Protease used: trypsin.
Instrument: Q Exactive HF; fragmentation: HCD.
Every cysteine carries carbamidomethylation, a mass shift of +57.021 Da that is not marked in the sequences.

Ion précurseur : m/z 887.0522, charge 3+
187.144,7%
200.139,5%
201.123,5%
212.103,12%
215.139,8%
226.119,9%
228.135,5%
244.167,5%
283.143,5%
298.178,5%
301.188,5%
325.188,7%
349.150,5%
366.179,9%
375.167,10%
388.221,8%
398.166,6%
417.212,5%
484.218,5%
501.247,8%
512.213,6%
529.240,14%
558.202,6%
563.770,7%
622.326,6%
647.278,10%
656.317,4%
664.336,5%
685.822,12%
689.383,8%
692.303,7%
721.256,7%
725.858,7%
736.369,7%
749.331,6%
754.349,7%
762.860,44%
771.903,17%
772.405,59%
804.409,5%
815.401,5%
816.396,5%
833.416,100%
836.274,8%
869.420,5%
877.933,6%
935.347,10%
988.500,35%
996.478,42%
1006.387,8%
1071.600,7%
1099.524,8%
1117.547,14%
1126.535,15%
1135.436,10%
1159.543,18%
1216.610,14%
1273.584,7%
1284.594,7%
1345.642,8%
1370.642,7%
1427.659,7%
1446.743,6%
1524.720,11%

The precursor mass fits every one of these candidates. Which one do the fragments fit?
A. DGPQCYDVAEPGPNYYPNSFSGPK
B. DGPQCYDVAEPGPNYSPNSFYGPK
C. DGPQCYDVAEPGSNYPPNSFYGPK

A, peptide DGPQCYDVAEPGPNYYPNSFSGPK.

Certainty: almost certain
Peaks accounted for: {"internal PN": 212.103, "internal PQ": 226.119, "y2+": 244.167, "internal GPQ": 283.143, "y3+": 301.188, "internal NSF": 349.150, "internal PGPN": 366.179, "internal PNY": 375.167, "y4+": 388.221, "b4+": 398.166, "y8++": 417.212, "internal PGPNY": 529.240, "b5+": 558.202, "y6+": 622.326, "y12++": 685.822, "internal PGPNYY": 692.303, "b6+": 721.256, "y7+": 736.369, "y14-NH3++": 754.349, "y14++": 762.860, "y8-H2O+": 815.401, "y8-NH3+": 816.396, "y8+": 833.416, "b7+": 836.274, "b8+": 935.347, "y9+": 996.478, "b9+": 1006.387, "b10+": 1135.436, "y10+": 1159.543, "y11+": 1273.584, "y12+": 1370.642, "y13+": 1427.659, "y14+": 1524.720}
Likely interfering peptide: TITLEVEPSDSIENVK/2 at m/z 887.46, with b2+ 215.139, y6+ 689.383, y7+ 804.409, y9+ 988.500, y11+ 1216.610, y12+ 1345.642